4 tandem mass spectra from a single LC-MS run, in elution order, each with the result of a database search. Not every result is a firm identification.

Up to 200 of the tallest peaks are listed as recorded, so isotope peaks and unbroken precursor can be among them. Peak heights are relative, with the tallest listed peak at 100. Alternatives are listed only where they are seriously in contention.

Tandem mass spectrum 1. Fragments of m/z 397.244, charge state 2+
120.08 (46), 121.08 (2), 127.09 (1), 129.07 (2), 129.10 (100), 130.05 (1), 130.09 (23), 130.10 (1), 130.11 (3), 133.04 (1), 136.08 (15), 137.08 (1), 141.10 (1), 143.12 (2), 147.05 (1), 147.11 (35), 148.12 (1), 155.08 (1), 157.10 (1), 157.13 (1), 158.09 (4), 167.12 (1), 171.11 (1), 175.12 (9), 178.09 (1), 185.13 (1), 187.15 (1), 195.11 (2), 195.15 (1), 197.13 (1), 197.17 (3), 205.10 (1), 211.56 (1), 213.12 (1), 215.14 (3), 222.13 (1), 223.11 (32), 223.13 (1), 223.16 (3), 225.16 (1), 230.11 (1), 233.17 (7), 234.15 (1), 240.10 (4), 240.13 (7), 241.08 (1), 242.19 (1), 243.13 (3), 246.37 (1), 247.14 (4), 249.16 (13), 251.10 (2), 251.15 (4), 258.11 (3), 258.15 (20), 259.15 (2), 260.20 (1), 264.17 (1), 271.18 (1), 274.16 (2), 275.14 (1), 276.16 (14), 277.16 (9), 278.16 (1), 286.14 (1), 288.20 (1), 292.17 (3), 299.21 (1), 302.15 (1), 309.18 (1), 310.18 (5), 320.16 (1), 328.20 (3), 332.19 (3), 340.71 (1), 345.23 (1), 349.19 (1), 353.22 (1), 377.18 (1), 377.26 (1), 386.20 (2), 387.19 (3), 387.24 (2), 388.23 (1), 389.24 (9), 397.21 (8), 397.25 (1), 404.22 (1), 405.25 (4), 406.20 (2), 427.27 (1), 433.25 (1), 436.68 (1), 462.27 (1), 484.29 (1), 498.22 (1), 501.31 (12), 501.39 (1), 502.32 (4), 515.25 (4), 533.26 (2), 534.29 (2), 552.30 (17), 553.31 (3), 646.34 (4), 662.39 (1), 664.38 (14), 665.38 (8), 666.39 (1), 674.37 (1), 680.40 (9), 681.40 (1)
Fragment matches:
175.12	y1 +R
288.20	y2 +I
345.23	y3 +G
501.31	y5 +GV
664.38	y6 +Y
292.17	b2 +KY
349.19	b3 +G
158.09	y1-NH3
271.18	y2-NH3
328.20	y3-NH3
427.27	y4-NH3
484.29	y5-NH3
274.16	b2-H2O
275.14	b2-NH3
264.17	a2
388.23	prec-NH3²⁺
136.08	immonium Y
137.08	immonium Y M+1
502.32	y5 M+1
665.38	y6 M+1
666.39	y6 M+2
Putative IDs:
1. KYGVGIR isolated at M+1 (confidence 0.70)
2. anything else (confidence 0.30)

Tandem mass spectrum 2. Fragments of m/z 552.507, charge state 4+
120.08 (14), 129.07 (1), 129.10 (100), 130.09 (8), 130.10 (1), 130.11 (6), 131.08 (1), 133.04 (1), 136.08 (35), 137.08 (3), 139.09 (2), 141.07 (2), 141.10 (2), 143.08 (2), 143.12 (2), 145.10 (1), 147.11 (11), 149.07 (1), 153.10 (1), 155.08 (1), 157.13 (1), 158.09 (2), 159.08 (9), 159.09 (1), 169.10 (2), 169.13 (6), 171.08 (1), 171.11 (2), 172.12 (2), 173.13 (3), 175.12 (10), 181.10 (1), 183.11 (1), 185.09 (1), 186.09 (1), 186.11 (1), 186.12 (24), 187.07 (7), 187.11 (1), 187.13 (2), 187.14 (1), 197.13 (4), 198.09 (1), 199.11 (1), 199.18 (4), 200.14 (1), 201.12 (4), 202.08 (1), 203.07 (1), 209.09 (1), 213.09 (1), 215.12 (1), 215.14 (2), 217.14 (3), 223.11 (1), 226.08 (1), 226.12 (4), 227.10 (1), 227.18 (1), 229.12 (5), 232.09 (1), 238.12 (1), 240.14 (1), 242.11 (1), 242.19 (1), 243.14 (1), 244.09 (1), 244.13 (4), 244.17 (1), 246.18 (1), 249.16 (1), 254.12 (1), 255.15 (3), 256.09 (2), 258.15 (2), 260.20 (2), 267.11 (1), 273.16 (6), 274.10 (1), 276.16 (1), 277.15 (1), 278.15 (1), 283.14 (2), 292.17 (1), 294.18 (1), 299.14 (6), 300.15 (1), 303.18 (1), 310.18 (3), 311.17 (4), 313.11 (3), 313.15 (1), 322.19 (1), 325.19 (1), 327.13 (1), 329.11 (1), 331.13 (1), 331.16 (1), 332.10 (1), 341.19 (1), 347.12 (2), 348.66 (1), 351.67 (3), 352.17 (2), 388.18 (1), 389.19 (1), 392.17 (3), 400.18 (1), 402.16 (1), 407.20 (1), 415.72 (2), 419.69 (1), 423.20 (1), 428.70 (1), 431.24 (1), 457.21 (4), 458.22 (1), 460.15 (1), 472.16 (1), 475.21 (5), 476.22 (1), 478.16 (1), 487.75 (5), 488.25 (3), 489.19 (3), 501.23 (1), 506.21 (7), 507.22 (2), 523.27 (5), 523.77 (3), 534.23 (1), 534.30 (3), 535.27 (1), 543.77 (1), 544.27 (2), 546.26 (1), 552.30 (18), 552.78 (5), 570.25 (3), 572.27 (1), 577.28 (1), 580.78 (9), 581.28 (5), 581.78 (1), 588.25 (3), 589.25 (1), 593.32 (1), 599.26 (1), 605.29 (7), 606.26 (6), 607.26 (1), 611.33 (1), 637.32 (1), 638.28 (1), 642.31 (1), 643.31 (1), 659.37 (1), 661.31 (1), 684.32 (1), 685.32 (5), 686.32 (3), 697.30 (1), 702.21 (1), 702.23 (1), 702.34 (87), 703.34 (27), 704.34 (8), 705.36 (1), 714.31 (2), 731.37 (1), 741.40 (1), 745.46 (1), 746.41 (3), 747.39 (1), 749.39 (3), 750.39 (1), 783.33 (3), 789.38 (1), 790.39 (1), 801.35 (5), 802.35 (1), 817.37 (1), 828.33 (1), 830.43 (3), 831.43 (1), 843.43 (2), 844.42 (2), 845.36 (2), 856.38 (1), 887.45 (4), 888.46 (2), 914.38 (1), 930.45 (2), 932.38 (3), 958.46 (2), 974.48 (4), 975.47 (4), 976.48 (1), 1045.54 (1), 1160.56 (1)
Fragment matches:
175.12	y1 +R
392.17	y3 +GC(+57.02)
506.21	y4 +N
605.29	y5 +V
702.34	y6 +P
351.67	y6²⁺
830.43	y7 +K
415.72	y7²⁺
887.45	y8 +G
974.48	y9 +S
487.75	y9²⁺
1045.54	y10 +A
523.27	y10²⁺
1160.56	y11 +D
580.78	y11²⁺
637.32	y12²⁺ +I
327.13	b2 +YY
570.25	b4 +KD
714.31	b6 +SG
801.35	b7 +S
932.38	b8 +M
158.09	y1-NH3
489.19	y4-NH3
588.25	y5-NH3
685.32	y6-NH3
572.27	y11-NH3²⁺
348.66	b6-H2O²⁺
783.33	b7-H2O
914.38	b8-H2O
299.14	a2
686.32	a6
131.08	int AS-CO
141.07	int AS-H2O
159.08	int AS
169.13	int PV-CO
186.12	int GK
187.07	int DA
197.13	int PV
201.12	int ID-CO
203.07	int DS
229.12	int ID
232.09	int SGS
244.13	int KD
255.15	int SGK-H2O
256.09	int DAS-H2O
273.16	int SGK
274.10	int DAS
292.17	int YK
311.17	int PVN
313.15	int KDS-H2O
331.13	int DASG
331.16	int KDS
332.10	int NGC(+57.02)
347.12	int DSGS
389.19	int GSMI
407.20	int YKD
133.04	immonium C(cam)
136.08	immonium Y
137.08	immonium Y M+1
187.13	int GK M+1
352.17	y6²⁺ M+1
507.22	y4 M+1
523.77	y10²⁺ M+1
581.28	y11²⁺ M+1
581.78	y11²⁺ M+2
703.34	y6 M+1
704.34	y6 M+2
802.35	b7 M+1
831.43	y7 M+1
888.46	y8 M+1
Putative IDs:
1. YYKDSGSMIDASGKPVNGC(+57.02)R isolated at M+2 (confidence 0.99)
Protein: Uncharacterized protein (TDE_2779, Q73IZ8); Residues: 189-208; Organism: Treponema denticola; Residues whose order the peaks leave open: K3-D4, S5-G6, G18-C19

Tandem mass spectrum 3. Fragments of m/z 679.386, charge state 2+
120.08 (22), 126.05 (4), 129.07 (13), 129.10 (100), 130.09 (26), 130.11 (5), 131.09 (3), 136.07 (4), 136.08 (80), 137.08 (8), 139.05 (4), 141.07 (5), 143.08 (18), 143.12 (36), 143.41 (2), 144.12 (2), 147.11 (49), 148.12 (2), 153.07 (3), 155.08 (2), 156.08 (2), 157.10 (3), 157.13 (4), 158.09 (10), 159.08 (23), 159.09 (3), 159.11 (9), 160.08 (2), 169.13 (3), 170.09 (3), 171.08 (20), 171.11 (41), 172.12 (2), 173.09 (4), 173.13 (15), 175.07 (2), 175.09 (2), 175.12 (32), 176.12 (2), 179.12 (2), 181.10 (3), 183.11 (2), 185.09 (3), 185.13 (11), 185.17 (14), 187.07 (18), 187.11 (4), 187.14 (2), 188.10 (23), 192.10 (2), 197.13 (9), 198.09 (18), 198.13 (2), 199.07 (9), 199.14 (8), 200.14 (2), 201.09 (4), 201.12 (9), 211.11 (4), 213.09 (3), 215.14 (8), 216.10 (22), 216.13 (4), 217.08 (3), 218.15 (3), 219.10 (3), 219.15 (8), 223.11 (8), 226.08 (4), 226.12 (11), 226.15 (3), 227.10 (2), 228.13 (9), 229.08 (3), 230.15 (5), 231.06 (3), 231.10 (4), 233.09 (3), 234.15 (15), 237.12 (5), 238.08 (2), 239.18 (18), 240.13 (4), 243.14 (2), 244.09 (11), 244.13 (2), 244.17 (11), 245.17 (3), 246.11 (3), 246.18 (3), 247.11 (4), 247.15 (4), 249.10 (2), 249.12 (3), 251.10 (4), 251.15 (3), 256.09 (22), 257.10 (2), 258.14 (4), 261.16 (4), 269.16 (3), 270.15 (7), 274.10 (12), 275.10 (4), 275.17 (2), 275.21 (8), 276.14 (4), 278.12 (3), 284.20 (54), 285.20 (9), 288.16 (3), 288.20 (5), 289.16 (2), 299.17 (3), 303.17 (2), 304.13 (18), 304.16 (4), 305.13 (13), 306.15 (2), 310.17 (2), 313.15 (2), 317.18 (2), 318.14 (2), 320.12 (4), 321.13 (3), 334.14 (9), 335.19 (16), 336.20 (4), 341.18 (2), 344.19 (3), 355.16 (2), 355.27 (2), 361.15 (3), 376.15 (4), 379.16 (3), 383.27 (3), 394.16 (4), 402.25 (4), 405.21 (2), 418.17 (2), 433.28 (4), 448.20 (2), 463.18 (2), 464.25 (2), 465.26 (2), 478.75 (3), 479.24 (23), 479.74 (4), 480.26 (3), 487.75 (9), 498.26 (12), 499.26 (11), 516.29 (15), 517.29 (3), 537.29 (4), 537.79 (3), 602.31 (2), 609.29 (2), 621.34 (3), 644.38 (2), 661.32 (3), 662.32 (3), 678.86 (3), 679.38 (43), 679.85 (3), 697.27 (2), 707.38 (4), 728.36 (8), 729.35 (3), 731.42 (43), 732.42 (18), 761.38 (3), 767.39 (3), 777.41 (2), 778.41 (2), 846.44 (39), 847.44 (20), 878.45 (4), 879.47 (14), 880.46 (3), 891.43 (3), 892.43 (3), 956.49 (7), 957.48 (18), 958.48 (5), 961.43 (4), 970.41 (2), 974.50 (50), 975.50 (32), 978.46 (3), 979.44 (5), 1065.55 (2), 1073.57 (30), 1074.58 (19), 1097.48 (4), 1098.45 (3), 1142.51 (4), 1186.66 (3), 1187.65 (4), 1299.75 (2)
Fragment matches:
175.12	y1 +R
288.20	y2 +I
402.25	y3 +N
516.29	y4 +N
644.38	y5 +K
731.42	y6 +S
846.44	y7 +D
974.50	y8 +Q
487.75	y8²⁺
1073.57	y9 +V
537.29	y9²⁺
1186.66	y10 +L
1299.75	y11 +L
171.11	b2 +GL
284.20	b3 +L
383.27	b4 +V
158.09	y1-NH3
956.49	y8-H2O
957.48	y8-NH3
478.75	y8-H2O²⁺
479.24	y8-NH3²⁺
143.12	a2
355.27	a4
144.12	a2 M+1
172.12	b2 M+1
176.12	y1 M+1
285.20	b3 M+1
479.74	y8-NH3²⁺ M+1
517.29	y4 M+1
732.42	y6 M+1
847.44	y7 M+1
958.48	y8-NH3 M+1
975.50	y8 M+1
1074.58	y9 M+1
1187.65	y10 M+1
Putative IDs:
1. GLLVQDSKNNIR isolated at M+1 (confidence 0.99)
Protein: Antigen, putative (TDE_2699, Q73J77); Residues: 526-537; Organism: Treponema denticola; Residues whose order the peaks leave open: none

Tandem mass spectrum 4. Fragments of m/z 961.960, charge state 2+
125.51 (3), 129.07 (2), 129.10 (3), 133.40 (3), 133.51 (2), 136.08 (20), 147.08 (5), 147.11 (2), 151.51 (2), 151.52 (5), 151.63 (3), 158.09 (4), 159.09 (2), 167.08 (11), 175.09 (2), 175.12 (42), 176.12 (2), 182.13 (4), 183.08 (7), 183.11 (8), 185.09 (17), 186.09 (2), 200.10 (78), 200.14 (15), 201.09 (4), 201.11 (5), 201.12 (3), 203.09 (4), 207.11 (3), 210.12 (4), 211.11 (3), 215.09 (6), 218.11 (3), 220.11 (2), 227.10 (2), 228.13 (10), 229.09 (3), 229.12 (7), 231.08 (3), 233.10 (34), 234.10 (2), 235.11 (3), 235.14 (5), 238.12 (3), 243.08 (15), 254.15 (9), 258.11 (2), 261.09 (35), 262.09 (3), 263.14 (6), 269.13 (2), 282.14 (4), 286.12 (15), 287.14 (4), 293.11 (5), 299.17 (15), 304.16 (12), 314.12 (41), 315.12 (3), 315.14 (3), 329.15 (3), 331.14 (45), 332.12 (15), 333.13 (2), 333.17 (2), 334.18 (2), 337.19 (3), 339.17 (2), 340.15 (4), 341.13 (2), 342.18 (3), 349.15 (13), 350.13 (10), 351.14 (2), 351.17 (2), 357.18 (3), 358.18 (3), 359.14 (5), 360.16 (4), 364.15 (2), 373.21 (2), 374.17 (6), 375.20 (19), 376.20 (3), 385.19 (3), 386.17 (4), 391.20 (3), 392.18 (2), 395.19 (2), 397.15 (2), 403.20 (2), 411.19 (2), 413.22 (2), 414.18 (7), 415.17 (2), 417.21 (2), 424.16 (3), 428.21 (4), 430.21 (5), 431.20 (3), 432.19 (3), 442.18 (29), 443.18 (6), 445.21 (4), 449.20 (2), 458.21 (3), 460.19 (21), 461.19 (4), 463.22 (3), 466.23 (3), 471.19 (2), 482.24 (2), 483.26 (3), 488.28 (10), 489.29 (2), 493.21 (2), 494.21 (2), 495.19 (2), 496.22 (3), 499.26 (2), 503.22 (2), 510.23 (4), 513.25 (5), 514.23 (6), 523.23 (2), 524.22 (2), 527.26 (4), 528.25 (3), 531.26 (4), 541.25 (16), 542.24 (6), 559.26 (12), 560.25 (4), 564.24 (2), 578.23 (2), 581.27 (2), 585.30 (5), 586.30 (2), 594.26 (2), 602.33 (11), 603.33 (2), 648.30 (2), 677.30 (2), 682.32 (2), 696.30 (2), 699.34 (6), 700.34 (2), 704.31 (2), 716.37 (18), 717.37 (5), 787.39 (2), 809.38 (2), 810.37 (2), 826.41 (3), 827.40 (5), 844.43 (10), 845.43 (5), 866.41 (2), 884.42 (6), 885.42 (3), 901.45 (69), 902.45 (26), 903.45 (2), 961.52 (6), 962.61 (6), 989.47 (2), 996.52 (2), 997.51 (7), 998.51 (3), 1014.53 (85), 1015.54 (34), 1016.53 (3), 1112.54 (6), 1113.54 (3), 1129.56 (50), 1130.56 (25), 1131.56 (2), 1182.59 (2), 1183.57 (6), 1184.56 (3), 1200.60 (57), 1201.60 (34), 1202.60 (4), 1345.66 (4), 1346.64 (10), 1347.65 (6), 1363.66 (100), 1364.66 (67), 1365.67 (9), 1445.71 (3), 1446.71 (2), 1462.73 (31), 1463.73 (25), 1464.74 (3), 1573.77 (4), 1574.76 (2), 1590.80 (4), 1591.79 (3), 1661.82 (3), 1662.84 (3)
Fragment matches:
175.12	y1 +R
304.16	y2 +E
375.20	y3 +A
488.28	y4 +L
602.33	y5 +N
716.37	y6 +N
844.43	y7 +Q
901.45	y8 +G
1014.53	y9 +L
1129.56	y10 +D
1200.60	y11 +A
1363.66	y12 +Y
1462.73	y13 +V
1590.80	y14 +Q
1661.82	y15 +A
261.09	b2 +EM
332.12	b3 +A
460.19	b4 +Q
559.26	b5 +V
158.09	y1-NH3
287.14	y2-NH3
358.18	y3-NH3
585.30	y5-NH3
699.34	y6-NH3
826.41	y7-H2O
827.40	y7-NH3
884.42	y8-NH3
996.52	y9-H2O
997.51	y9-NH3
499.26	y9-NH3²⁺
1112.54	y10-NH3
1182.59	y11-H2O
1183.57	y11-NH3
1345.66	y12-H2O
1346.64	y12-NH3
1445.71	y13-NH3
1573.77	y14-NH3
787.39	y14-NH3²⁺
243.08	b2-H2O
314.12	b3-H2O
442.18	b4-H2O
541.25	b5-H2O
704.31	b6-H2O
233.10	a2
432.19	a4
531.26	a5
175.09	int MA-CO
183.08	int AE-H2O
186.09	int GQ
200.10	int AQ
200.14	int QV-CO
201.09	int AE
201.12	int DL-CO
203.09	int MA
207.11	int YA-CO
228.13	int QV
229.09	int NN
229.12	int DL
235.11	int YA
235.14	int VY-CO
263.14	int VY
299.17	int AQV
331.14	int MAQ
334.18	int VYA
342.18	int NNL
350.13	int YAD
391.20	int QVY
428.21	int NLAE
430.21	int MAQV
449.20	int VYAD
463.22	int YADL
136.08	immonium Y
176.12	y1 M+1
201.11	int AQ M+1
234.10	a2 M+1
262.09	b2 M+1
315.12	b3-H2O M+1
333.13	b3 M+1
351.14	int YAD M+1
376.20	y3 M+1
443.18	b4-H2O M+1
461.19	b4 M+1
489.29	y4 M+1
603.33	y5 M+1
700.34	y6-NH3 M+1
717.37	y6 M+1
845.43	y7 M+1
885.42	y8-NH3 M+1
902.45	y8 M+1
903.45	y8 M+2
998.51	y9-NH3 M+1
1015.54	y9 M+1
1016.53	y9 M+2
1113.54	y10-NH3 M+1
1130.56	y10 M+1
1131.56	y10 M+2
1201.60	y11 M+1
1202.60	y11 M+2
1347.65	y12-NH3 M+1
1364.66	y12 M+1
1365.67	y12 M+2
1446.71	y13-NH3 M+1
1463.73	y13 M+1
1464.74	y13 M+2
1574.76	y14-NH3 M+1
1662.84	y15 M+1
Putative IDs:
1. EMAQVYADLGQNNLAER isolated at M+1 (confidence 0.99)
Protein: TPR domain protein (TDE_1127, Q73NM5); Residues: 480-496; Organism: Treponema denticola; Residues whose order the peaks leave open: E1-M2

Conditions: The material is from Treponema denticola ATCC 35405. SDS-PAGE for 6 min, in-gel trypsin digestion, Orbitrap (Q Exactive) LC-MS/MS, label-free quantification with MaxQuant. Sample details: strain: ATCC 35405. The digestion used trypsin. Spectra were recorded on Q Exactive using HCD fragmentation.